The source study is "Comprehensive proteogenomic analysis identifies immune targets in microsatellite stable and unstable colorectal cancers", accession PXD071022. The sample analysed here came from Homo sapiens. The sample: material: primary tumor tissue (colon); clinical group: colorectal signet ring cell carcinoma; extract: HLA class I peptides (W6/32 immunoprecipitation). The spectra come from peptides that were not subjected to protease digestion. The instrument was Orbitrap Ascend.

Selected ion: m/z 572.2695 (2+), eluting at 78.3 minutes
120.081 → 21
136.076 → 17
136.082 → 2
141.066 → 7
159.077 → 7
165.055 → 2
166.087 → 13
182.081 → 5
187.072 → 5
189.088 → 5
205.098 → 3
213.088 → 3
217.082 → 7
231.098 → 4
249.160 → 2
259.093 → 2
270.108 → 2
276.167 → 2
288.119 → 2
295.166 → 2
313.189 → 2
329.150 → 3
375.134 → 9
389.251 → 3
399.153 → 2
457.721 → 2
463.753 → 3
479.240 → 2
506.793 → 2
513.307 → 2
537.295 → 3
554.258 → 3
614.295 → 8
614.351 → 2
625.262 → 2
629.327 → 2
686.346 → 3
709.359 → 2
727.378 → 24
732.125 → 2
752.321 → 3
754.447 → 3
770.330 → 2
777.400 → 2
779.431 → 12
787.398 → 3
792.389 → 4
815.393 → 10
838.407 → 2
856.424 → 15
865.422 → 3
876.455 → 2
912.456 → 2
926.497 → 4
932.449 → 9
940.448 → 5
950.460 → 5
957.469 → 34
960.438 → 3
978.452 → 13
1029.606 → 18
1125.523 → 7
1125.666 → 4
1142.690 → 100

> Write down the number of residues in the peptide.
9 residues.

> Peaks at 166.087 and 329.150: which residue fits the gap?
gap=163.063; residue=tyrosine (Y); residue mass=163.063

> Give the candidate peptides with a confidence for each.
#1 GETELREYF (confidence 0.99)

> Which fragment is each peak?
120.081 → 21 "immonium F"
136.076 → 17 "immonium Y"
136.082 → 2 "none"
141.066 → 7 "none"
159.077 → 7 "a2"
165.055 → 2 "none"
166.087 → 13 "y1"
182.081 → 5 "none"
187.072 → 5 "b2"
189.088 → 5 "none"
205.098 → 3 "none"
213.088 → 3 "int(ET-H2O)"
217.082 → 7 "none"
231.098 → 4 "int(ET)"
249.160 → 2 "none"
259.093 → 2 "none"
270.108 → 2 "b3-H2O"
276.167 → 2 "none"
288.119 → 2 "b3"
295.166 → 2 "none"
313.189 → 2 "none"
329.150 → 3 "y2"
375.134 → 9 "none"
389.251 → 3 "none"
399.153 → 2 "b4-H2O"
457.721 → 2 "none"
463.753 → 3 "none"
479.240 → 2 "y7²⁺"
506.793 → 2 "none"
513.307 → 2 "none"
537.295 → 3 "none"
554.258 → 3 "none"
614.295 → 8 "y4"
614.351 → 2 "none"
625.262 → 2 "none"
629.327 → 2 "none"
686.346 → 3 "b6"
709.359 → 2 "none"
727.378 → 24 "y5"
732.125 → 2 "none"
752.321 → 3 "none"
754.447 → 3 "none"
770.330 → 2 "none"
777.400 → 2 "none"
779.431 → 12 "none"
787.398 → 3 "a7"
792.389 → 4 "none"
815.393 → 10 "b7"
838.407 → 2 "y6-H2O"
856.424 → 15 "y6"
865.422 → 3 "none"
876.455 → 2 "none"
912.456 → 2 "none"
926.497 → 4 "none"
932.449 → 9 "none"
940.448 → 5 "y7-NH3"
950.460 → 5 "a8"
957.469 → 34 "y7"
960.438 → 3 "b8-H2O"
978.452 → 13 "b8"
1029.606 → 18 "none"
1125.523 → 7 "none"
1125.666 → 4 "none"
1142.690 → 100 "none"

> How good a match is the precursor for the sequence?
theoretical_mz=572.2695; error=0.0 ppm.

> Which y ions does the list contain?
y1, y2, y4, y5, y6 and y7.